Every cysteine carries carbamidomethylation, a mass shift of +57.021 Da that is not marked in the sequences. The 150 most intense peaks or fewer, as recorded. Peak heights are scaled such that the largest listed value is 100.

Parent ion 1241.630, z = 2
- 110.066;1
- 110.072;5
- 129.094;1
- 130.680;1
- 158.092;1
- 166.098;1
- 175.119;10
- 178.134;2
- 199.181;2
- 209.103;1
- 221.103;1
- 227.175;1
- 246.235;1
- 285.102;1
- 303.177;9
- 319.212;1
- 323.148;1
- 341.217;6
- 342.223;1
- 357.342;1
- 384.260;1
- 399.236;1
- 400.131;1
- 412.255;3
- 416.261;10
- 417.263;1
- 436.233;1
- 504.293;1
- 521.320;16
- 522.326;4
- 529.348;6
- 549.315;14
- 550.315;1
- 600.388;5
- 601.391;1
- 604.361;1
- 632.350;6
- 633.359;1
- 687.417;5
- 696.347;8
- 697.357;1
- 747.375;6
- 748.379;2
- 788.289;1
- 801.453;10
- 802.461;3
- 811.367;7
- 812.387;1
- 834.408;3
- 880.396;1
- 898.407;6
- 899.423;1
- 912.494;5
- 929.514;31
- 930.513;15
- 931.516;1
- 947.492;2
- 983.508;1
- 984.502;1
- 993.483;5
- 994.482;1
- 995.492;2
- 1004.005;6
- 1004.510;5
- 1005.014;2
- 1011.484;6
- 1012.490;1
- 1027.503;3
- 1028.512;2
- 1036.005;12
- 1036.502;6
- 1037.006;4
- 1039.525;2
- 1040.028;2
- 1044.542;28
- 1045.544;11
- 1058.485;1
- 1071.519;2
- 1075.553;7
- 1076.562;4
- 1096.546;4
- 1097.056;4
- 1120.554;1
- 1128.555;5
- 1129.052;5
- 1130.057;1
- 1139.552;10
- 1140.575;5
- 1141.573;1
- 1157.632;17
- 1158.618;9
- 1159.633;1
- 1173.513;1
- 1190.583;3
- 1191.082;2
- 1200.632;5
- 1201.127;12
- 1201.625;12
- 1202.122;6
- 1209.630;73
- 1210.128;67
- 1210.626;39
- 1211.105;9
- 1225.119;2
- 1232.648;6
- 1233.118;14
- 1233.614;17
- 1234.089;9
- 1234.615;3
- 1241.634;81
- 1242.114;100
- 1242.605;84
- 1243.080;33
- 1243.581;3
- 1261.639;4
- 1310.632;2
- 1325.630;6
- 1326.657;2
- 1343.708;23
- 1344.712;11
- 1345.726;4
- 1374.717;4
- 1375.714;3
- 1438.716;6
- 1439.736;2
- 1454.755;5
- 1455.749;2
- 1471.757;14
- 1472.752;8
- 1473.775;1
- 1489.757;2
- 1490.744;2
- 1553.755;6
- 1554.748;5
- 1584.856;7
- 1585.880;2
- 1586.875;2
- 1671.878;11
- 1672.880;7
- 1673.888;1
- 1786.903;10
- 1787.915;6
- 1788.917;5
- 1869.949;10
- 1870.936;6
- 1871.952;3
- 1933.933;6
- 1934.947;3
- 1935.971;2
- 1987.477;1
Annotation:
  110.072 immonium H
  158.092 y1-NH3
  175.119 y1
  199.181 a2
  209.103 AH internal
  227.175 b2
  285.102 HM[Oxidation] internal
  303.177 y2
  323.148 NAH internal
  341.217 b3
  342.223 b3 13C
  384.260 a4
  399.236 y3-NH3
  400.131 HM[Oxidation]D internal
  412.255 b4
  416.261 y3
  417.263 y3 13C
  436.233 LNAH internal
  521.320 a5
  522.326 a5 13C
  529.348 y4
  549.315 b5
  550.315 b5 13C
  600.388 y5
  601.391 y5 13C
  632.350 b6-CH4SO
  633.359 b6-CH4SO 13C
  687.417 y6
  696.347 b6
  697.357 b6 13C
  747.375 b7-CH4SO
  748.379 b7-CH4SO 13C
  801.453 y7
  802.461 y7 13C
  811.367 b7
  834.408 b8-CH4SO
  880.396 b8-H2O
  898.407 b8
  912.494 y8-NH3
  929.514 y8
  930.513 y8 13C
  931.516 y8 13C2
  947.492 b9-CH4SO
  993.483 b9-H2O
  994.482 b9-H2O 13C
  1004.005 y17-CH4SO 2+
  1004.510 y17-CH4SO 2+ 13C
  1005.014 y17-CH4SO 2+ 13C2
  1011.484 b9
  1012.490 b9 13C
  1027.503 y9-NH3
  1028.512 y9-NH3 13C
  1036.005 y17 2+
  1036.502 y17 2+ 13C
  1037.006 y17 2+ 13C2
  1039.525 y18-CH4SO 2+
  1040.028 y18-CH4SO 2+ 13C
  1044.542 y9
  1045.544 y9 13C
  1071.519 y18 2+
  1075.553 b10-CH4SO
  1076.562 b10-CH4SO 13C
  1096.546 y19-CH4SO 2+
  1097.056 y19-CH4SO 2+ 13C
  1128.555 y19 2+
  1129.052 y19 2+ 13C
  1139.552 b10
  1157.632 y10
  1209.630 precursor-CH4SO 2+
  1210.128 precursor-CH4SO 2+ 13C
  1210.626 precursor-CH4SO 2+ 13C2
  1233.118 precursor-NH3 2+
  1233.614 precursor-NH3 2+ 13C
  1241.634 precursor 2+
  1261.639 b11-CH4SO
  1325.630 b11
  1343.708 y11
  1344.712 y11 13C
  1345.726 y11 13C2
  1374.717 b12-CH4SO
  1375.714 b12-CH4SO 13C
  1438.716 b12
  1454.755 y12-NH3
  1455.749 y12-NH3 13C
  1471.757 y12
  1472.752 y12 13C
  1553.755 b13
  1554.748 b13 13C
  1584.856 y13
  1671.878 y14
  1672.880 y14 13C
  1673.888 y14 13C2
  1786.903 y15
  1787.915 y15 13C
  1788.917 y15 13C2
  1869.949 y16-CH4SO
  1933.933 y16
  1934.947 y16 13C
What it could be: {"ILNAHM[Oxidation]DSLQWIDQNSALLQR": 0.99}
PTMs: oxidation on M6; Chemical formula: C107H172N32O34S; Share of listed intensity explained: 70%; Source protein: Nuclear pore glycoprotein p62 (NUP62, P37198); Residues: 477-497; Organism: Homo sapiens; Order not shown by the fragments: none

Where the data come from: Sample species: Homo sapiens. Peptides were generated by digestion with trypsin. Peptides were fragmented with HCD.